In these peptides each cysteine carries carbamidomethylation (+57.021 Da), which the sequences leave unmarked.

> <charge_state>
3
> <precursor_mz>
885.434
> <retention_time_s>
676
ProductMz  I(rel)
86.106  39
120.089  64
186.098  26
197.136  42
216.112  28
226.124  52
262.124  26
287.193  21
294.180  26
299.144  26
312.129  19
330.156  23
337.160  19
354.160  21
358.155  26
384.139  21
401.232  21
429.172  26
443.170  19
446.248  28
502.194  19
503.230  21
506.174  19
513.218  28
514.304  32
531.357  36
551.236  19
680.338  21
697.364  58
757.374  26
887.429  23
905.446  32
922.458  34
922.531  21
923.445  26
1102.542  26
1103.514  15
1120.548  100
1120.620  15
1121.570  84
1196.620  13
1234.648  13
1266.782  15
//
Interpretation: GGFIALSQMGDANASIPTPQ(deam)PVYYR, 85%
Elemental formula: C119H180N30O37S
Theoretical neutral mass: 2653.2846 Da
Protein: Urease subunit beta (ureB, P69996)
Order not fixed by the main ion series: G1-A5, L6-M9, G10-S15, P17-T18, P19-Q20, P21-R25
Fragment ions: y9 (1121.570); y5 (697.364); b9 (905.446); b5 (446.248); b8-NH3 (757.374); y7 (923.445); b9-H2O (887.429); y5-NH3 (680.338); y10 (1234.648)

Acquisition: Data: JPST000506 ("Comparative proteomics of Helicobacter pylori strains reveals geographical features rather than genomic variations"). Experimental condition: organism: Helicobacter pylori. Protein digestion was performed with trypsin.